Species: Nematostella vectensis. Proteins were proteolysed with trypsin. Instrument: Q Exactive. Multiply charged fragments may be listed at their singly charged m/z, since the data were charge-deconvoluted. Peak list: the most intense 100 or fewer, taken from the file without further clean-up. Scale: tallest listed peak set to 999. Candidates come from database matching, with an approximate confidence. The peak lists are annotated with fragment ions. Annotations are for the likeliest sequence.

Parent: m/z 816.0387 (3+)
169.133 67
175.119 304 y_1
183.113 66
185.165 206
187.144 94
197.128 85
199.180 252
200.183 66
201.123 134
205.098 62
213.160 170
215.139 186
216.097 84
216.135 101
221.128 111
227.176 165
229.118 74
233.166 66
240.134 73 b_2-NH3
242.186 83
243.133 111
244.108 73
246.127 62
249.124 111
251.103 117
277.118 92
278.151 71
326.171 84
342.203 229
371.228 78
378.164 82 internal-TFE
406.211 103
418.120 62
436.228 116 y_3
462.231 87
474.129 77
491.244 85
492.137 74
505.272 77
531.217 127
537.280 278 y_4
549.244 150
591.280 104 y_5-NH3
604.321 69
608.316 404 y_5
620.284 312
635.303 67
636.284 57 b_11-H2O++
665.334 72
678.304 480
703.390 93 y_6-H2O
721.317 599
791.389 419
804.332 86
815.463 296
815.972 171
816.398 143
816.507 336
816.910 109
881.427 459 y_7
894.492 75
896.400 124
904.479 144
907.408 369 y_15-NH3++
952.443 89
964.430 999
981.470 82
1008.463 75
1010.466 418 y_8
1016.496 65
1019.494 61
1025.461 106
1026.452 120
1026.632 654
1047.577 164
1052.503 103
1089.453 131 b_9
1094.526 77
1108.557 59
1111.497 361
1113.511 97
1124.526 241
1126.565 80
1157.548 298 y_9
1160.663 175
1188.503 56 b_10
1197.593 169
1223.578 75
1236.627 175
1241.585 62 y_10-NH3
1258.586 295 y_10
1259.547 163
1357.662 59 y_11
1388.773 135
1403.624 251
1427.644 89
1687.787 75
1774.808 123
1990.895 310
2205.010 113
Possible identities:
1. QKTEEDDGWVTFEC(+57.02)LATFNR: strong
Modifications: carbamidomethylation on C14
Explained intensity: 22%
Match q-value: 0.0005
Residues the ladder does not order: Q1-W9, C14-L15, F18-N19